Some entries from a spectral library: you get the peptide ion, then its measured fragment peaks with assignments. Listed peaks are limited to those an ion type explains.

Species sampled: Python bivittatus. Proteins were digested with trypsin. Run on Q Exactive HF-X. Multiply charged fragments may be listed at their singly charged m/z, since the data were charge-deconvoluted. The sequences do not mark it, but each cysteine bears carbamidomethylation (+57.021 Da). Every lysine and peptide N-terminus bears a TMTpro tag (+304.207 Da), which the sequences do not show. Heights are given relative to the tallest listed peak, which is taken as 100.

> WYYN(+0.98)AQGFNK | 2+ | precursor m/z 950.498
136.076 8 immonium Y
305.214 50 intact tag
451.320 45 y1
463.299 45 a1
491.294 88 b1
565.363 38 y2
626.361 16 a2
654.357 62 b2
712.431 13 y3
769.453 46 y4
789.425 18 a3
817.421 47 b3
880.485 10 y5-NH3
897.511 20 y5
932.447 94 b4
968.548 100 y6
1003.485 24 b5
1066.549 8 y7-NH3
1083.575 55 y7
1131.543 17 b6
1188.563 8 b7
1246.640 22 y8
1307.638 7 a8
1335.636 29 b8
1409.702 19 y9
1449.667 9 b9
1899.984 79 prec
Certainty: near certain, 99%

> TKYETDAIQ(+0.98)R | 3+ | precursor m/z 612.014
136.076 17 immonium Y
158.092 8 y1-NH3
175.119 87 y1
287.135 8 y2-NH3
305.214 36 intact tag
406.262 10 b1
488.283 100 y4
704.358 15 y6
838.565 9 b2
1001.628 7 b3
1130.672 9 b4
1346.746 61 b6
1417.783 35 b7
1428.766 6 y9
Certainty: near certain, 98%

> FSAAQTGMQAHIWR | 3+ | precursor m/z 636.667
110.072 46 immonium H
120.081 8 immonium F
175.119 30 y1
200.103 9 int AQ
209.103 6 int AH
212.103 7 int QT-H2O
223.155 5 int HI-CO
230.113 4 int QT
251.150 7 int HI
305.214 15 intact tag
322.187 7 int AHI
344.172 5 y2-NH3
361.198 27 y2
424.288 4 a1
452.283 21 b1
474.282 23 y3
521.304 17 b2-H2O
539.315 33 b2
582.358 12 a3
592.341 21 b3-H2O
594.315 6 y4-NH3
610.352 100 b3
611.340 8 y4
653.394 8 a4
681.389 11 b4
781.454 5 a5
793.410 11 y6-NH3
809.447 15 b5
810.439 42 y6
892.484 12 b6-H2O
910.496 5 b6
941.477 7 y7
949.505 16 b7-H2O
950.493 6 b7-NH3
967.517 7 b7
998.499 56 y8
1081.530 5 b8-NH3
1099.546 50 y9
1209.589 5 b9-NH3
1210.579 9 y10-NH3
1227.607 11 y10
1297.653 7 b10
Certainty: near certain, 99%

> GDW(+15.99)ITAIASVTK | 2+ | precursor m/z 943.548
305.214 20 intact tag
362.236 8 b1
451.320 49 y1
477.263 72 b2
552.368 41 y2
651.437 14 y3
679.337 28 b3
738.468 29 y4
764.426 12 a4
792.422 26 b4
809.506 43 y5
875.459 9 b5-H2O
893.469 25 b5
922.595 15 y6
936.510 4 a6
946.495 16 b6-H2O
964.506 41 b6
993.627 15 y7
1077.591 35 b7
1094.675 20 y8
1148.627 24 b8
1207.757 4 y9
1217.652 8 b9-H2O
1235.657 11 b9
1316.718 10 b10-H2O
1391.825 14 y10-H2O
1409.836 5 y10
1435.775 5 b11
1886.089 100 prec
Certainty: very likely, 90%